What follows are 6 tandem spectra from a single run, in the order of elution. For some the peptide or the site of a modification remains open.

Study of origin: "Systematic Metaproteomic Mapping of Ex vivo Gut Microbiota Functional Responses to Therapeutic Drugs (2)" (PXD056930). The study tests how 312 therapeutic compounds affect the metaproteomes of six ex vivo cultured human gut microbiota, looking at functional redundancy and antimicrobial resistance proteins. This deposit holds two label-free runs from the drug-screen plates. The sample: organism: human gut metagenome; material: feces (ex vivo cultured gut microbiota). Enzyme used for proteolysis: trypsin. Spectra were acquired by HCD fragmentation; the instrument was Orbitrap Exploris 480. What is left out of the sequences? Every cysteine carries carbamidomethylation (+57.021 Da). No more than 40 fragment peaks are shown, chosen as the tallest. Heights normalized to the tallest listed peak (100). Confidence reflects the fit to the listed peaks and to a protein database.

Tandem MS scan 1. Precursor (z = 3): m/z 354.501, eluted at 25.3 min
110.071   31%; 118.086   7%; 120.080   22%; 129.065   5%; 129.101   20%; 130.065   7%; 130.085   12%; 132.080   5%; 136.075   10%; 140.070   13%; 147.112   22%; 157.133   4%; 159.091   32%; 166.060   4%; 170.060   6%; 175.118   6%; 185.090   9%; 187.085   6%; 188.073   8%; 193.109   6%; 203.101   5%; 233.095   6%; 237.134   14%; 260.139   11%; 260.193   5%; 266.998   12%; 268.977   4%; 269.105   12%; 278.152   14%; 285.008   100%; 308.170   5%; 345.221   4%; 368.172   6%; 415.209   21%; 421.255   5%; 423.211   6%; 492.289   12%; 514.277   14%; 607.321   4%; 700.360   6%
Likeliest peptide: METWVHMK
Confidence: 99%
Formula: C47H72N12O12S2; Calculated monoisotopic mass: 1060.4834 Da; Backbone bonds with an ion: 5 of 7; Precursor neutral mass: 1060.481 Da
Fragment matches: {"imm. W": 159.091, "imm. H": 110.071, "y1": 147.112, "y3": 415.209, "y1-H2O": 129.101, "y4": 514.277, "y2": 278.152, "y1-NH3": 130.085, "y2-H2O": 260.139, "a2": 233.095, "int WVH": 423.211, "y5": 700.360, "int VHM": 368.172}

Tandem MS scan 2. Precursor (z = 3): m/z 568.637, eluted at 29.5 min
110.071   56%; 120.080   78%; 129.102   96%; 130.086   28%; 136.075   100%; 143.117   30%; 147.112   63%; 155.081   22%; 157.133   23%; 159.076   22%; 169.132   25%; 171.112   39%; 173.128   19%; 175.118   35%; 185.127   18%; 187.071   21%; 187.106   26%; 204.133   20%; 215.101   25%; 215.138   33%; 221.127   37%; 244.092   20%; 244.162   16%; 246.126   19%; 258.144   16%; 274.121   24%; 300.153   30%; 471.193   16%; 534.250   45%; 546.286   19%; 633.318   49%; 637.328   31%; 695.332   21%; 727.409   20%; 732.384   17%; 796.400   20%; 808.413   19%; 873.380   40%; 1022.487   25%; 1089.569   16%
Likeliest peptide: LGELAMADKESIVAEK
Confidence: 90%
Formula: C73H126N18O26S; Calculated monoisotopic mass: 1702.8811 Da; Backbone bonds with an ion: 4 of 15; Precursor neutral mass: 1702.889 Da
Fragment matches: {"y1-H2O": 129.102, "y1": 147.112, "b2": 171.112, "y12-H2O²⁺": 637.328, "a2": 143.117, "b3": 300.153, "y1-NH3": 130.086, "y10": 1089.569, "y2-H2O": 258.144}

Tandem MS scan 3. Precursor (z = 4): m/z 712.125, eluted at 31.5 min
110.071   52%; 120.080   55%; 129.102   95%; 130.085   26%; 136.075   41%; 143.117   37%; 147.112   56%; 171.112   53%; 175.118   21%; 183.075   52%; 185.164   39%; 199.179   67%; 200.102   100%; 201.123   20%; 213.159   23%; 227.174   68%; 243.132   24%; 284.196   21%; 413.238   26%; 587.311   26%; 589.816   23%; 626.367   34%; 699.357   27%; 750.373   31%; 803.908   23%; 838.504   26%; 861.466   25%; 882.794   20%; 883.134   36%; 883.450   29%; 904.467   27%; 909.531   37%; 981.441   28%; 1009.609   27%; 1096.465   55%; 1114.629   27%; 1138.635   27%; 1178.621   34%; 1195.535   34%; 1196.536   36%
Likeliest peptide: AQAQGDKLNLSLGFSHPVVHQM[Oxidation]PAGVK
Confidence: 60%
Precursor neutral mass: 2844.471 Da
Fragment matches: {"b2": 200.102, "y1-H2O": 129.102, "y1": 147.112, "imm. F": 120.080, "imm. H": 110.071, "b2-NH3": 183.075, "y25³⁺ iso1": 883.134, "y11": 1178.621, "y8": 883.450, "y11-CH4SO": 1114.629, "y1-NH3": 130.085, "y11²⁺": 589.816, "y15²⁺": 803.908, "y25³⁺": 882.794}
Looks chimeric with: LLVDACYSPVER/2 at m/z 711.36, with y1 175.118, b2 227.174, y5 587.311, y6 750.373, y8 981.441, y9 1096.465, y10 1195.535

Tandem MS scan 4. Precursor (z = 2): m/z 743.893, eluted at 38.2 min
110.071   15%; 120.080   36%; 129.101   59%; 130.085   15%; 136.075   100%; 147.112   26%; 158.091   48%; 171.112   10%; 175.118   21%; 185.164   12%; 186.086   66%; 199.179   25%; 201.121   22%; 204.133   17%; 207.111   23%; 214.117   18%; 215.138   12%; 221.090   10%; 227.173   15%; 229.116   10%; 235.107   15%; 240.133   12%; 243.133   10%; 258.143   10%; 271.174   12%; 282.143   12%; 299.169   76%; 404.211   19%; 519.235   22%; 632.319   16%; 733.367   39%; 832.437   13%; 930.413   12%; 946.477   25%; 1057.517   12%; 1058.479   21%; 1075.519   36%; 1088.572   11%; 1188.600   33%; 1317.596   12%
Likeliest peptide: NALLENVTLDAEGK
Confidence: 99%
Formula: C63H107N17O24; Calculated monoisotopic mass: 1485.7675 Da; Backbone bonds with an ion: 11 of 13; Precursor neutral mass: 1485.771 Da
Fragment matches: {"b3": 299.169, "b2": 186.086, "y1-H2O": 129.101, "a2": 158.091, "y7": 733.367, "y10": 1075.519, "y11": 1188.600, "y1": 147.112, "int LL-CO": 199.179, "y9": 946.477, "int VT": 201.121, "y5": 519.235, "y4": 404.211, "int NV": 214.117, "y2": 204.133, "y6": 632.319, "int LL": 227.173, "y1-NH3": 130.085, "y8": 832.437, "y10-H2O": 1057.517, "b3-NH3": 282.143, "int TL": 215.138, "a3": 271.174, "int LE": 243.133, "int LD": 229.116}

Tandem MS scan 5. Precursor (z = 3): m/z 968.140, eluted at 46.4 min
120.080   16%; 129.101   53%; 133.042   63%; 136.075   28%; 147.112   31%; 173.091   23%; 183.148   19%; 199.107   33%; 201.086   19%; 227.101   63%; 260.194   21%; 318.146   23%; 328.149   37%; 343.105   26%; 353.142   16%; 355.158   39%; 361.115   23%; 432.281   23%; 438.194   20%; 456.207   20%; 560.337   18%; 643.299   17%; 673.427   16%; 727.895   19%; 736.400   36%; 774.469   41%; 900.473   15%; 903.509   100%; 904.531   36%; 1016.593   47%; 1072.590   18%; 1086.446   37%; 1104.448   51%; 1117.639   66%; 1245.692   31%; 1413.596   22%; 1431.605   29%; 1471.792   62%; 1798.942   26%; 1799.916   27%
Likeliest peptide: EACTGEEAKQPETPEQTIETLQTALK
Confidence: 99%
Formula: C121H200N32O48S; Calculated monoisotopic mass: 2901.3913 Da; Backbone bonds with an ion: 14 of 25; Precursor neutral mass: 2901.398 Da
Fragment matches: {"y8": 903.509, "y10": 1117.639, "int PE": 227.101, "imm. C(cam)": 133.042, "y13": 1471.792, "y1-H2O": 129.101, "b10": 1104.448, "y9": 1016.593, "y7": 774.469, "int QPE": 355.158, "int PET": 328.149, "b10-H2O": 1086.446, "y13²⁺": 736.400, "int TP": 199.107, "y11": 1245.692, "y1": 147.112, "b13": 1431.605, "b3-H2O": 343.105, "y16": 1798.942, "a2": 173.091, "y4": 432.281, "b3": 361.115, "b13-H2O": 1413.596, "y2": 260.194, "int QPET": 456.207, "b2": 201.086, "y5": 560.337, "y6": 673.427}

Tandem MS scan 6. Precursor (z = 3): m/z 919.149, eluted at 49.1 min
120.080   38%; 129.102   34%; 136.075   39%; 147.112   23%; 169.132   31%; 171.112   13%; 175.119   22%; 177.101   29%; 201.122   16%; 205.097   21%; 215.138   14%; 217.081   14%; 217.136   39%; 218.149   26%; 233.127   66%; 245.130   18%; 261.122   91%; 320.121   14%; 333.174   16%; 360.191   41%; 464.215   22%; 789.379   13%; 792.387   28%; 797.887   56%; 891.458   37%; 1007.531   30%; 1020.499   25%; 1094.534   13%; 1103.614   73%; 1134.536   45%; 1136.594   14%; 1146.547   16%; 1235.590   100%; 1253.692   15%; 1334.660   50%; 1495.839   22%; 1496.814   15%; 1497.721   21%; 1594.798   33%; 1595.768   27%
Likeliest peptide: GFDTEPATTVAAVLESGKDHQIVTLR
Confidence: 60%
Precursor neutral mass: 2754.425 Da
Fragment matches: {"y21²⁺": 1103.614, "imm. F": 120.080, "a2": 177.101, "y1": 175.119, "b2": 205.097, "y11": 1253.692, "b3": 320.121}